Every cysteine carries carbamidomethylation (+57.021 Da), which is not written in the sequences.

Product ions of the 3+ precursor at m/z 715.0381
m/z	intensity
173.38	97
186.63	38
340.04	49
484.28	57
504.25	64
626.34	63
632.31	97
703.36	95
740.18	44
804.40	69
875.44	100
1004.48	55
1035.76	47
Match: QGLDVIVIEATEATAQAGSNR
Probability: 90%
PTMs: none | Molecular formula: C89H151N27O34 | Error: +0.4 ppm | Cleavages seen: 6 of 20 | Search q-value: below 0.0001 | Protein: 3-hydroxybutyryl-CoA dehydrogenase (fadB21, A0A0D8FYK9) | Position in protein: 24-44 | Organism: Ferrimicrobium acidiphilum | Precursor neutral mass: 2142.092 Da | Order not shown by the fragments: Q1-T11, A17-R21
Peak annotations: y5 504.25, y6 632.31, y7 703.36, y8 804.40, y9 875.44, y10 1004.48

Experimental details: Species: Ferrimicrobium acidiphilum DSM 19497. Protease used: trypsin. Acquisition details: instrument Orbitrap Fusion, fragmentation HCD.